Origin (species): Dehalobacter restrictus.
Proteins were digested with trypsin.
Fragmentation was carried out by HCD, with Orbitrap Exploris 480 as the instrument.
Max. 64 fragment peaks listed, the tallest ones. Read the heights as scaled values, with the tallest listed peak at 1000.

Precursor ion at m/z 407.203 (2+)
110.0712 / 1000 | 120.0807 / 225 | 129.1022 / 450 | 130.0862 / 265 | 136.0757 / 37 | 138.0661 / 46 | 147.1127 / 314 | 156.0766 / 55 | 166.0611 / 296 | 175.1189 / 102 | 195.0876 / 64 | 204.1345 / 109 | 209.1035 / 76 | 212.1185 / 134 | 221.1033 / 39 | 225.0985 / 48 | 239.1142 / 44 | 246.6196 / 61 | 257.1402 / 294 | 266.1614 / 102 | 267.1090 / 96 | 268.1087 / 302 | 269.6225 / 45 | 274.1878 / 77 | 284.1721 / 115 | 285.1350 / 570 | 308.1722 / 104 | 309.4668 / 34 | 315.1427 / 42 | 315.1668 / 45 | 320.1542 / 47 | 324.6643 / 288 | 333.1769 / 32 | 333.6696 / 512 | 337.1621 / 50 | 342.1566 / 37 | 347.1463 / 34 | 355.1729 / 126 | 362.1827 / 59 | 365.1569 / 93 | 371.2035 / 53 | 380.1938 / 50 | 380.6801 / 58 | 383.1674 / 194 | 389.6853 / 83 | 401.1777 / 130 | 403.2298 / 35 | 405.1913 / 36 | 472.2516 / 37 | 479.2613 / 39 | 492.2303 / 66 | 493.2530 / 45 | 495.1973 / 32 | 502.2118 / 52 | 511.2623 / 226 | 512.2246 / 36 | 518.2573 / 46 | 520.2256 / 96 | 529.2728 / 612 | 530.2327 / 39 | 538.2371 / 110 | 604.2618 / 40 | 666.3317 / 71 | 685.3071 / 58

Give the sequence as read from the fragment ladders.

Given a precursor m/z of 407.203 and a charge of 2+, the neutral mass equals 812.391 Da.

y-ion series, C-terminus onward, starting at 19.018 (water plus a proton):
y1 147.1127: +128.0949 = K
y2 284.1721: +137.0594 = H
y3 371.2035: +87.0314 = S
y4 472.2516: +101.0481 = T
y5 529.2728: +57.0212 = G
y6 666.3317: +137.0589 = H
Taking the last y ion from MH+ leaves 147.07 = F

From the N-terminus, the b series, with one proton (1.007) as its origin:
b2 285.1350: +284.1277 = a gap consistent with F + H
b3 342.1566: +57.0216 = G
b5 530.2327: +188.0761 = a gap consistent with G + M, or S + T
The gap from the last b ion to the whole peptide (MH+, less water) is 265.16, which corresponds to a gap consistent with H + K

FHGTSHK, calculated mass 812.393 Da, is the peptide that was matched.

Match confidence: secure
Peak labels: 110.07 H immonium | 120.08 F immonium | 129.10 y1-H2O | 130.09 y1-NH3 | 147.11 y1 | 195.09 int HG | 225.10 int SH | 257.14 a2 | 266.16 y2-H2O | 284.17 y2 | 285.14 b2 | 324.66 y6-H2O(2+) | 333.67 y6(2+) | 342.16 b3 | 371.20 y3 | 383.17 int HGTS | 472.25 y4 | 511.26 y5-H2O | 512.22 b5-H2O | 529.27 y5 | 530.23 b5 | 666.33 y6